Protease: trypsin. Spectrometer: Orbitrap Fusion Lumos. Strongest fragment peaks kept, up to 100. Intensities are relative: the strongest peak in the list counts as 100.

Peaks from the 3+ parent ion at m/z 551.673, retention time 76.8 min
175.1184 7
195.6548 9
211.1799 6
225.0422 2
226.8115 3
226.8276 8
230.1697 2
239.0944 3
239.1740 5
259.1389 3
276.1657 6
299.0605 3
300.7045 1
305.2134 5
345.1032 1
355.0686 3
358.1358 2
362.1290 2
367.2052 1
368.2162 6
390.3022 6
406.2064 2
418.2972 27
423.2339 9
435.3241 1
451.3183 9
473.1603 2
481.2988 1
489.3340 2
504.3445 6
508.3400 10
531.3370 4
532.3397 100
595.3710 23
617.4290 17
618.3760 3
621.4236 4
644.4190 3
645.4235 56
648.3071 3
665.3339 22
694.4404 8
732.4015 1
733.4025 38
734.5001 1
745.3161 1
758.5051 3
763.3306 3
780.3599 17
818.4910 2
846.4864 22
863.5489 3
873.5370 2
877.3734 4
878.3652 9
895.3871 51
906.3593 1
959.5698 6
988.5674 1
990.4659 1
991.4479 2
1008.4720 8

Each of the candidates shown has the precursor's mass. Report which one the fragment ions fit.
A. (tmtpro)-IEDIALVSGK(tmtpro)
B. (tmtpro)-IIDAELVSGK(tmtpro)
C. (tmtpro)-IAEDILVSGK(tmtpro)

C

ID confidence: 99%
Ion assignments: 305.21 = cleaved tag, 390.30 = a1, 418.30 = b1, 451.32 = y1, 489.33 = b2, 508.34 = y2, 595.37 = y3, 618.38 = b3, 694.44 = y4, 733.40 = b4, 818.49 = a5, 846.49 = b5, 959.57 = b6